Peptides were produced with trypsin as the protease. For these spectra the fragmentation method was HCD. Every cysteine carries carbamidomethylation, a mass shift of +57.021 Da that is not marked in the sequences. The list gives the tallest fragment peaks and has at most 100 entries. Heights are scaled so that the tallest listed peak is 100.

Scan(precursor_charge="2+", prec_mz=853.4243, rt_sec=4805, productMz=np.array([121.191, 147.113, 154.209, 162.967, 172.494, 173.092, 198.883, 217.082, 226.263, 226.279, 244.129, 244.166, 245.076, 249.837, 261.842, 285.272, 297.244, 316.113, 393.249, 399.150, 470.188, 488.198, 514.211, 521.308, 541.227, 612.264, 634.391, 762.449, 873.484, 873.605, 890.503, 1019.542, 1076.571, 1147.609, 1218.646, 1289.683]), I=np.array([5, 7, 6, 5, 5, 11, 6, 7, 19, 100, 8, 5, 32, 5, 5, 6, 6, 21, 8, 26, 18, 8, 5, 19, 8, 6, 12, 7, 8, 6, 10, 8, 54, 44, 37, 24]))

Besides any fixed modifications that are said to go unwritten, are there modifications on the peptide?
No reportable modification.

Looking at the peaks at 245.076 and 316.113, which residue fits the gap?
The step is 71.037; alanine (A) has residue mass 71.037 and matches it.

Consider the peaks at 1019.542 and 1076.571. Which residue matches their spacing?
gap=57.029; residue=glycine (G); residue mass=57.021

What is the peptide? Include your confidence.
DEATAAAGEQQLGAFVK
Confidence in the match: 99%
Also possible: none close

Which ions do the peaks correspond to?
mz,ion
147.113,y1
173.092,int AT
217.082,a2
244.129,int ATA
245.076,b2
316.113,b3
393.249,y3
399.150,b4-H2O
470.188,b5-H2O
488.198,b5
521.308,y5
541.227,b6-H2O
612.264,b7-H2O
634.391,y6
762.449,y7
873.484,y8-NH3
890.503,y8
1019.542,y9
1076.571,y10
1147.609,y11
1218.646,y12
1289.683,y13

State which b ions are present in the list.
b2, b3 and b5.